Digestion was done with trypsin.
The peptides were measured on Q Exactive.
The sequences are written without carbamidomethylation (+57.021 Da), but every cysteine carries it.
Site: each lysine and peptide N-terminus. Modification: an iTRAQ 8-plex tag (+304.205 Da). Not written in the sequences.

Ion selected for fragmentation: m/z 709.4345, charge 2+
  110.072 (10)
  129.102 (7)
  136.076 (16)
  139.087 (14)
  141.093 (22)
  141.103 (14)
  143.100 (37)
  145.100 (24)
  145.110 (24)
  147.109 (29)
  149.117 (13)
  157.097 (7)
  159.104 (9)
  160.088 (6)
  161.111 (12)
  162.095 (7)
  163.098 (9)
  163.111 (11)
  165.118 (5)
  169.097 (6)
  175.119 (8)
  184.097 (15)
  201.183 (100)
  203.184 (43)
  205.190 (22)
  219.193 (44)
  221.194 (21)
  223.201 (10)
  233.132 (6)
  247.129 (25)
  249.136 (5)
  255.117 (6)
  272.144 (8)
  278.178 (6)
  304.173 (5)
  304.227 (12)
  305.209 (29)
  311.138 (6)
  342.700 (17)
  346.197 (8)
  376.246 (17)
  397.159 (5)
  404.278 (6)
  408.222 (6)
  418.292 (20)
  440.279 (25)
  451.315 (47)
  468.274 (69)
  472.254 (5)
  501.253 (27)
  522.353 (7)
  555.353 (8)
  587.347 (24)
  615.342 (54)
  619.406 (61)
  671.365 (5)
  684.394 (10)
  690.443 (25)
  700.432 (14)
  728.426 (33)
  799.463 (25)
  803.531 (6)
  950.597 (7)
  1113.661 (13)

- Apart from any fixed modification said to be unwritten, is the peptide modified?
  No, none to report.

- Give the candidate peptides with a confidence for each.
  1) YFIAPAK (confidence 99%)

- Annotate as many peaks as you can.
  y1 +K = 451.315, y2 +A = 522.353, y3 +P = 619.406, y4 +A = 690.443, y5 +I = 803.531, y6 +F = 950.597, b1 +Y = 468.274, b2 +F = 615.342, b3 +I = 728.426, b4 +A = 799.463, a1 = 440.279, a2 = 587.347, precursor-H2O++ = 700.432, imm(Y) = 136.076, whole tag = 305.209

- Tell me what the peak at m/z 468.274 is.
  The annotation at m/z 468.274 is b1, which stands for the first residue (Y), charge 1+.

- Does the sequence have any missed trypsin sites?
  No.

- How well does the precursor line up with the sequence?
  By calculation the m/z is 709.4368, which means an error of -3.2 ppm.

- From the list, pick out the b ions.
  b1, b2, b3 and b4.